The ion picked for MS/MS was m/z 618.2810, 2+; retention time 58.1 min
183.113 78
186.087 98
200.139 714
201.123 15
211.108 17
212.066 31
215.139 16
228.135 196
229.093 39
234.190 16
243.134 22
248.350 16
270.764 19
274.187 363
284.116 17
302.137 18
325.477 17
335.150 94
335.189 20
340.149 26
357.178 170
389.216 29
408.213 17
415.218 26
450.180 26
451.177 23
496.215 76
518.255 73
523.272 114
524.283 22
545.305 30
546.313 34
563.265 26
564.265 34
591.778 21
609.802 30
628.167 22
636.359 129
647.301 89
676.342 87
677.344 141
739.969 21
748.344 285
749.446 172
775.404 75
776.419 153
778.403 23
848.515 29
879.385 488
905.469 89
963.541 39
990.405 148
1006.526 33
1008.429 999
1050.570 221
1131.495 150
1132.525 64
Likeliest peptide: NIEMTQ[+0.9840]EDVR
Reliability: 0.99
Modified residues: deamidation on Q6; Molecular formula: C49H82N14O21S; Theoretical neutral mass: 1234.5500 Da; Intensity explained: 61%; From protein: U5 small nuclear ribonucleoprotein 200 kDa helicase (SNRNP200, O75643); Location: 638-647; Measured neutral mass: 1234.547 Da
Annotated peaks:
- a2, 200.139
- b2-17, 211.108
- int. IE-28, 215.139
- b2, 228.135
- int. IE, 243.134
- y2, 274.187
- b3-17, 340.149
- b3, 357.178
- y3, 389.216
- y8-17^2, 496.215
- y4, 518.255
- y5, 647.301
- y6, 748.344
- y7, 879.385
- y8-18, 990.405
- y8, 1008.429

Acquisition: Origin (species): Homo sapiens. Sample details: run type: fraction series; material: cell lysate tryptic digest; method: 2D SCX-RP UHPLC-MS/MS, long gradients; fraction: SCX 10 mM salt step. Digestion of the proteins employed trypsin. Fragmented using HCD.